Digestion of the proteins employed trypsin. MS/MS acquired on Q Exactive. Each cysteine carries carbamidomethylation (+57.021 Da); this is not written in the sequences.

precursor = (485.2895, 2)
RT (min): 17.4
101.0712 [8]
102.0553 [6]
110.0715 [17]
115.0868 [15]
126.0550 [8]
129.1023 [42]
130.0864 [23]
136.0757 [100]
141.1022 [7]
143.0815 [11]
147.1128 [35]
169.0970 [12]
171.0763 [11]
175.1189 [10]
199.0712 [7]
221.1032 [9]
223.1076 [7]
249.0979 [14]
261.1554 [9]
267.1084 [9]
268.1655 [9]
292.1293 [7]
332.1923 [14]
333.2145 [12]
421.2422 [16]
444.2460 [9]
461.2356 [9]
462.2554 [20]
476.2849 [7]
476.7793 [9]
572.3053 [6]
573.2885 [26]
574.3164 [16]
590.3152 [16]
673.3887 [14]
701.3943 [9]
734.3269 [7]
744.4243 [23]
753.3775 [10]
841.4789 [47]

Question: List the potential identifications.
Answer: KPAVLEAGGK
Reliability: very strong
Could also be: -

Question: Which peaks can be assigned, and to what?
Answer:
Imm-E 102.0553
y1-H2O 129.1023
y1-NH3 130.0864
y1 147.1128
y3 261.1554
int. PAV 268.1655
y4 332.1923
y9 2+ 421.2422
y5 461.2356
parent-H2O 2+ 476.2849
parent-NH3 2+ 476.7793
y6 574.3164
y7 673.3887
y8 744.4243
y9 841.4789
Another precursor seems to contribute: ESYQESVK (2+, m/z 485.23): y3 333.2145, y4 462.2554, y5 590.3152, y6 753.3775